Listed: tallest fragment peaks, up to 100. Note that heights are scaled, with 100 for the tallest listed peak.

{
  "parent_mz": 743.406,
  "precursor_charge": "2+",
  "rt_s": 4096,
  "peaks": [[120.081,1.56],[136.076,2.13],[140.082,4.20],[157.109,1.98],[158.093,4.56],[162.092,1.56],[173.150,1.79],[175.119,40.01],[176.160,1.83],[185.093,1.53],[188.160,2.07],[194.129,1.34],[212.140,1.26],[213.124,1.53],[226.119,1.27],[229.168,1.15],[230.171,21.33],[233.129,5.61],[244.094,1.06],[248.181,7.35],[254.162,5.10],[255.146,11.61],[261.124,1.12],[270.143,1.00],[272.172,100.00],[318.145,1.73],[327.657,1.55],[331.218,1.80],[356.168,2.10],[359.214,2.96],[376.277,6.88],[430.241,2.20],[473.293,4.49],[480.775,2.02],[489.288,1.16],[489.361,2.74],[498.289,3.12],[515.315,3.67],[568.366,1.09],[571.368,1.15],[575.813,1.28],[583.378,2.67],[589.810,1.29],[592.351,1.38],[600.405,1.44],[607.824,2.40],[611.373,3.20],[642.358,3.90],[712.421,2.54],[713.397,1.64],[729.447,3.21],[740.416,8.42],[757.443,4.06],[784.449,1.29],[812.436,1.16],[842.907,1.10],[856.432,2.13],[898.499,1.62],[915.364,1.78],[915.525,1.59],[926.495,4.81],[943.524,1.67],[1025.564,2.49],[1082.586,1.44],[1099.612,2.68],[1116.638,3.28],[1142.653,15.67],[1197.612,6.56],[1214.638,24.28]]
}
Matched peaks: 175.119 y1; 272.172 y2; 359.214 b1; 515.315 b2; 757.443 b4; 943.524 b5; 1099.612 b7; 1214.638 b8; 607.824 b8^2; 157.109 y1-H2O; 158.093 y1-NH3; 254.162 y2-H2O; 255.146 y2-NH3; 498.289 b2-NH3; 611.373 b3-NH3; 740.416 b4-NH3; 926.495 b5-NH3; 1025.564 b6-NH3; 1082.586 b7-NH3; 1197.612 b8-NH3; 331.218 a1; 600.405 a3; 729.447 a4; 915.525 a5; 230.171 intact tag
Proposed sequence: (tmt)-ERIQ(deam)WVGDPR [probable, 95%]
Mods: a TMT 6/10/11-plex tag on the N-terminus and deamidation on Q4 | Theoretical neutral mass: 1484.7939 Da | Explained intensity: 71% | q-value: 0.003 | Organism: Mus musculus | Observed mass: 1484.797 Da | Order not shown by the fragments: I3-Q4, V6-G7

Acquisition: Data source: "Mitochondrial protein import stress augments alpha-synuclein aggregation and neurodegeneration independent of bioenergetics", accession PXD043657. Sample source (organism): Mus musculus. The sample: material: spinal cord, Triton X-100 insoluble fraction; extract: 0.5% Triton X-100 insoluble fraction. Peptides were produced with trypsin as the protease. Spectrometer: Orbitrap Fusion Lumos.